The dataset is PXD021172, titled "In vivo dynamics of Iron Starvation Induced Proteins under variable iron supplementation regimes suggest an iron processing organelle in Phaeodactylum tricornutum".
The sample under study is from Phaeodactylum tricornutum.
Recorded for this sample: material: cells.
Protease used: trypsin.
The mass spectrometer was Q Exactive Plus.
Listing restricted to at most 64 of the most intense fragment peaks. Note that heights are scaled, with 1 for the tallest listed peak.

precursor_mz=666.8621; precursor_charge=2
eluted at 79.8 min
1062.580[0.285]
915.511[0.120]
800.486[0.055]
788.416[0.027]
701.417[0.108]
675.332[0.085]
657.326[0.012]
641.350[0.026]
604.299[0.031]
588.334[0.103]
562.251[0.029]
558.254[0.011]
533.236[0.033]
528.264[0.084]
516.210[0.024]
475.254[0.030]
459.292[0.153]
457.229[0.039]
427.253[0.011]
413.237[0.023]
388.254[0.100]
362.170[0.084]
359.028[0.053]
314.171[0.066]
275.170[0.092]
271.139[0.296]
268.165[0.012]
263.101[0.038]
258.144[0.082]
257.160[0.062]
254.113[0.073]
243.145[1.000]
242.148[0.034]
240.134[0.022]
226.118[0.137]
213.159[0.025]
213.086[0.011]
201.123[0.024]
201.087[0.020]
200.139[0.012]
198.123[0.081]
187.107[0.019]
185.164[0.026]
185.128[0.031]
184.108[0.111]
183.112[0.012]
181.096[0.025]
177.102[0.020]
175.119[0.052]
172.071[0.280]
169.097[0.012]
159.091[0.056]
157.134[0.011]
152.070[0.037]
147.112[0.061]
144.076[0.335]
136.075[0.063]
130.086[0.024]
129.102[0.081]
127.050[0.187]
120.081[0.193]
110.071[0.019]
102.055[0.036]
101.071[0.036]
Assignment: (+57.02)-NVFDVIEALQK
Certainty: 0.85
PTMs: carbamidomethylation on the N-terminus; Calculated monoisotopic mass: 1331.7085 Da; Precursor mass error: +0.8 ppm; Intensity explained: 76%; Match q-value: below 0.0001; Protein: Phosphoglycerate kinase (PTTT1_LOCUS21198, A0A8J9S5R0); Residues: 17-27; Measured neutral mass: 1331.710 Da; Residues whose order the peaks leave open: none
Labelled peaks: 147.112 is y_1, 275.170 is y_2, 388.254 is y_3, 459.292 is y_4, 588.334 is y_5, 701.417 is y_6, 800.486 is y_7, 915.511 is y_8, 1062.580 is y_9, 172.071 is b_1, 271.139 is b_2, 533.236 is b_4, 129.102 is y_1-H2O, 130.086 is y_1-NH3, 257.160 is y_2-H2O, 258.144 is y_2-NH3, 254.113 is b_2-NH3, 516.210 is b_4-NH3, 144.076 is a_1, 243.145 is a_2, 157.134 is AL-CO internal, 185.128 is AL internal, 185.164 is VI-CO internal, 201.087 is EA internal, 213.159 is VI internal, 242.148 is LQ internal, 263.101 is FD internal, 314.171 is IEA internal, 362.170 is VFD internal, 413.237 is VIEA internal, 427.253 is IEAL internal, 457.229 is DVIE internal, 475.254 is FDVI internal, 101.071 is Imm-Q, 102.055 is Imm-E, 120.081 is Imm-F